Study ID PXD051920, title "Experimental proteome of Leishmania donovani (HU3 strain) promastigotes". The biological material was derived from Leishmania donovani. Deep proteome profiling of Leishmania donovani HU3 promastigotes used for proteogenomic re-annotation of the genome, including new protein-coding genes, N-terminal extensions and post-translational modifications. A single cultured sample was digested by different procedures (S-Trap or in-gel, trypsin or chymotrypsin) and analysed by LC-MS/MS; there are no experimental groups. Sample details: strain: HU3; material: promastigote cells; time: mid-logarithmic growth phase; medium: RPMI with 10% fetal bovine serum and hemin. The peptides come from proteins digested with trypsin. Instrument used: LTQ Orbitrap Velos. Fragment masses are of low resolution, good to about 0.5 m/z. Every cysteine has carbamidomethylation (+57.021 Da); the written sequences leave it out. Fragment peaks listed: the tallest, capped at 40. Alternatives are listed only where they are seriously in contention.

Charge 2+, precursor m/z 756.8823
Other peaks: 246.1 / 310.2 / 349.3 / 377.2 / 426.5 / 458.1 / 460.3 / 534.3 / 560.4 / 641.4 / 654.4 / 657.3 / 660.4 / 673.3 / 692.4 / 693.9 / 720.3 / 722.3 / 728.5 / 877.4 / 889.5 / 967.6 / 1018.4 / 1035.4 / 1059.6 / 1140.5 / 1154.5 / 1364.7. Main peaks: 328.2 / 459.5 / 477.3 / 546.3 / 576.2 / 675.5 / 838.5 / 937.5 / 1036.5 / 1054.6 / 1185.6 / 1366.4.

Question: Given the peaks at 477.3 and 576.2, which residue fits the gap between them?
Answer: Measured gap 98.9 versus residue mass 99.1: a match to valine (V).

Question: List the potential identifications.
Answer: (+42.01)-ATIMSEYVVQMAK, 99%

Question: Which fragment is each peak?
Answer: b3-H2O 310.2 | b3 328.2 | y3 349.3 | y4 477.3 | b5 546.3 | y5 576.2 | b6-H2O 657.3 | y6 675.5 | y7 838.5 | b8 937.5 | y8 967.6 | b9 1036.5 | y9 1054.6 | y10 1185.6

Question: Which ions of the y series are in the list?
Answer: y3, y4, y5, y6, y7, y8, y9 and y10.

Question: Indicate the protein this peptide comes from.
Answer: aspartyl aminopeptidase (CGC21_28725, A0A504Y3M8), residues 2 to 14; the same sequence is also encoded elsewhere (other genes: 3).

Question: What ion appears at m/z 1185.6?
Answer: You are looking at y10 at m/z 1185.6, which corresponds to the last 10 residues (MSEYVVQMAK), charge 1+.